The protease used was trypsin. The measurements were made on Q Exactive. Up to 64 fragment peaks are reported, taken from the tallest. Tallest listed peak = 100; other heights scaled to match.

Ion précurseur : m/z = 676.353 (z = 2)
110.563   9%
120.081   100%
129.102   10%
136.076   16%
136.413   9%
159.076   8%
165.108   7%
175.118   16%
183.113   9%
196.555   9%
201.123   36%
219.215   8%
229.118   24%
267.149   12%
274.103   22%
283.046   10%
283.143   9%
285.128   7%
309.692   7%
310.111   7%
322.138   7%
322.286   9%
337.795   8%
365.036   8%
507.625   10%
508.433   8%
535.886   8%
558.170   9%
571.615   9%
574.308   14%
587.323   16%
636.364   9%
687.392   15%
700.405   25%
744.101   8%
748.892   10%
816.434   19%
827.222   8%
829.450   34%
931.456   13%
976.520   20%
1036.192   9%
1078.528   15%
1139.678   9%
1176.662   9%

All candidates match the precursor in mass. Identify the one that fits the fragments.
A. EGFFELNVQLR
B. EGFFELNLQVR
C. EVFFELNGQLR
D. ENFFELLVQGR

Result: C, EVFFELNGQLR.

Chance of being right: 0.99
Peak annotations:
120.081	imm(F)
175.118	y1
201.123	a2
229.118	b2
587.323	y5
700.405	y6
829.450	y7
976.520	y8